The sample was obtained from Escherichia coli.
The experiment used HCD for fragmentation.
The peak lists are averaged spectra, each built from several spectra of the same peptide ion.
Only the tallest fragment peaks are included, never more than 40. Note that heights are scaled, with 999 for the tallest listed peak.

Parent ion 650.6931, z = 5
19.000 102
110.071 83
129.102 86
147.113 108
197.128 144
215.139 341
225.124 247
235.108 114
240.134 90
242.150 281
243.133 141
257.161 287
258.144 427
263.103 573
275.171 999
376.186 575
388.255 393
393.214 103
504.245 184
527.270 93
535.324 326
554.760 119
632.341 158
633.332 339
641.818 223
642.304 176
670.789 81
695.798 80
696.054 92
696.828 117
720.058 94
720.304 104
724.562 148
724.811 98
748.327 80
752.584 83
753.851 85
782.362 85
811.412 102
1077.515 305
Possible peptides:
* EILNTDSM(+15.99)HYHGSNAGNGGAVHSDEIASHGR	weak, 60%
* something unlisted	weak, 40%
Peak identities: 110.071 -> immonium H | 215.139 -> a(2) | 225.124 -> b(2)-H2O | 243.133 -> b(2) | 527.270 -> y(5) | 554.760 -> y(10) 2+ | 696.828 -> y(14) 2+ | 753.851 -> y(15) 2+ | 782.362 -> y(16) 2+